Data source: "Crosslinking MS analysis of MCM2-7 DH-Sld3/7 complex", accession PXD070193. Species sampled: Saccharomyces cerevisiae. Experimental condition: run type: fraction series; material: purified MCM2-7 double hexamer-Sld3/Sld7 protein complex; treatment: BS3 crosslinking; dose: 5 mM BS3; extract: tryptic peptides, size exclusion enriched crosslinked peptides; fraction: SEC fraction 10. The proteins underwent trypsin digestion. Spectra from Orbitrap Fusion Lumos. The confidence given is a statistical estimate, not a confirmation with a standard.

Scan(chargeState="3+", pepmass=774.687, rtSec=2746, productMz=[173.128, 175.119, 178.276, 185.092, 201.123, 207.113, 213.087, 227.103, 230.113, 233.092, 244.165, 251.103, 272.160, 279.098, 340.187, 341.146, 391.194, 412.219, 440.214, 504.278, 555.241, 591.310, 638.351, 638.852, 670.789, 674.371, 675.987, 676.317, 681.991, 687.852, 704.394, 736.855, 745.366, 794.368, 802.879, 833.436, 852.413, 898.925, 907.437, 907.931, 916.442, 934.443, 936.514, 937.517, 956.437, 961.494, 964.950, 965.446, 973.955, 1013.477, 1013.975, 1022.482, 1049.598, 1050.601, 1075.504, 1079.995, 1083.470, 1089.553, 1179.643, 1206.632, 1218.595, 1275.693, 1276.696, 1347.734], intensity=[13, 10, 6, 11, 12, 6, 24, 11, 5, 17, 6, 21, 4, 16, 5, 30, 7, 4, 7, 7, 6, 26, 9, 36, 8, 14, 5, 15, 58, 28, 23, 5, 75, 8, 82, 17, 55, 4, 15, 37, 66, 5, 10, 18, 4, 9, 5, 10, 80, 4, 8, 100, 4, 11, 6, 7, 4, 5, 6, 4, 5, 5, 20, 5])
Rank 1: YDPDQVDDREQQELSLSER
Certainty: 99%
Mods: none; Monoisotopic mass: 2321.0408 Da; From protein: DNA replication licensing factor MCM2 (MCM2, P29469); Neutral mass: 2321.039 Da; Stretches of unproven order: S17-E18
Marked peaks: 175.119: y1 +R; 391.194: y3 +SE; 504.278: y4 +L; 591.310: y5 +S; 704.394: y6 +L; 833.436: y7 +E; 961.494: y8 +Q; 1089.553: y9 +Q; 1218.595: y10 +E; 687.852: y11^2 +R; 745.366: y12^2 +D; 802.879: y13^2 +D; 852.413: y14^2 +V; 916.442: y15^2 +Q; 973.955: y16^2 +D; 1022.482: y17^2 +P; 681.991: y17^3; 1079.995: y18^2 +D; 279.098: b2 +YD; 736.855: y12-NH3^2; 794.368: y13-NH3^2; 907.437: y15-H2O^2; 907.931: y15-NH3^2; 964.950: y16-H2O^2; 965.446: y16-NH3^2; 1013.477: y17-H2O^2; 1013.975: y17-NH3^2; 251.103: a2; 173.128: internal LS-CO; 185.092: internal DP-CO; 201.123: internal LS; 213.087: internal DP; 341.146: internal PDQ; 440.214: internal PDQV; 555.241: internal PDQVD